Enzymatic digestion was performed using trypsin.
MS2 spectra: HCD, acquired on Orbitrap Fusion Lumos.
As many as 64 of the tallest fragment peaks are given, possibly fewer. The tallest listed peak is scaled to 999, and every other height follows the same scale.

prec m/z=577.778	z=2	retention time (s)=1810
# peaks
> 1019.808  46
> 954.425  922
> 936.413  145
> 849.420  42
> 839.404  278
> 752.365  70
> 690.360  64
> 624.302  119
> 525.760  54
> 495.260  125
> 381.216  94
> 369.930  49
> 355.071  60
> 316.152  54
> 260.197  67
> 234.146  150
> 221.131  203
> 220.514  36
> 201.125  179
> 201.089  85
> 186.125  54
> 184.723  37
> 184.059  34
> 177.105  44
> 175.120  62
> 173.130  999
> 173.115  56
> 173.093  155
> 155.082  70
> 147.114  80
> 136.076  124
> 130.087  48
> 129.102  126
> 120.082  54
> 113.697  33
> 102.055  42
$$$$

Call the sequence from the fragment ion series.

Precursor m/z = 577.778, charge = 2+, neutral mass = 1153.541 Da.

Take water plus a proton (19.018) as the start and read the y series from the C-terminus:
y1 147.114: +128.096 = K
y2 234.146: +87.032 = S
y3 381.216: +147.070 = F
y4 495.260: +114.044 = N
y5 624.302: +129.042 = E
y6 752.365: +128.063 = Q
y8 954.425: +202.060 = maybe A + M, or D + S; order not shown
What is left from the last y ion to MH+: 200.12 = maybe L/I + S, or T + V; order not shown

Starting from a proton (1.007), the b series reads from the N-terminus:
b2 201.125: +200.118 = maybe L/I + S, or T + V; order not shown
b3 316.152: +115.027 = D

Given the precursor mass, the b ion at 316.152 and the y ion at 752.365 break bonds that are 87.04 apart: S

Sequence with mass gaps: {200.118}DSQENFSK.

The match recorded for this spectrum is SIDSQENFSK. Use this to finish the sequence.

SI accounts for the 200.118 gap (calc. 200.116).
The whole peptide comes to 1153.525 Da, against 1153.541 measured.

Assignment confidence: 99%
Identified fragments: 173.130 a2 | 954.425 y8 | 201.125 b2 | 234.146 y2 | 936.413 y8-H2O | 129.102 y1-H2O | 495.260 y4 | 624.302 y5 | 381.216 y3 | 147.114 y1 | 752.365 y6 | 120.082 immonium F | 316.152 b3 | 130.087 y1-NH3 | 102.055 immonium E